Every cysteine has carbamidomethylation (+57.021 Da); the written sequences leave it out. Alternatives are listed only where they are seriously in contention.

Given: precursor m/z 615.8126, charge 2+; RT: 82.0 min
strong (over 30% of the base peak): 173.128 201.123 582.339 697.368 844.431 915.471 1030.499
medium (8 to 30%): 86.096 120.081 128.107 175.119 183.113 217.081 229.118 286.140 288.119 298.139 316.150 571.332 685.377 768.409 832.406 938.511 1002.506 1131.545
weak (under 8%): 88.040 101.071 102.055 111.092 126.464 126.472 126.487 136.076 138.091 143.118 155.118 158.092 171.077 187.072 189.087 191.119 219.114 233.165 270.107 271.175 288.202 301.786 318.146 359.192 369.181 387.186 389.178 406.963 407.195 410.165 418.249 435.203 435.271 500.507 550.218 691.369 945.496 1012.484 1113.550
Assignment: VTN[+0.9840]AFDFFLR
Match confidence: secure
Mods: deamidation on N3
Elemental formula: C59H83N13O16
Matched intensity: 78%
Cleavages seen: 9 of 9
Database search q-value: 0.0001
Neutral mass: 1229.611 Da
Order not shown by the fragments: none
Peak identities:
175.119,y1
288.202,y2
435.271,y3
582.339,y4
697.368,y5
844.431,y6
915.471,y7
1030.499,y8
1131.545,y9
201.123,b2
316.150,b3
387.186,b4
158.092,y1-NH3
271.175,y2-NH3
418.249,y3-NH3
1012.484,y8-H2O
183.113,b2-H2O
298.139,b3-H2O
369.181,b4-H2O
173.128,a2
359.192,a4
187.072,N[+0.9840]A internal
189.087,TN[+0.9840]-CO internal
191.119,AF-CO internal
217.081,TN[+0.9840] internal
219.114,AF internal
270.107,TN[+0.9840]A-H2O internal
288.119,TN[+0.9840]A internal
86.096,immonium L/I
88.040,immonium D
120.081,immonium F

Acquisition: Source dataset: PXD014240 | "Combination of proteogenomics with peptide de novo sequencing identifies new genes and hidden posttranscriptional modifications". This sample is of Sordaria macrospora origin. Sample conditions: strain: R19027 (wild type); genotype: wild type; genome: PRJNA391581; material: mycelium; time: 7 days; medium: BMM liquid medium; method: trypsin digestion, pH 8. The digest was prepared with trypsin.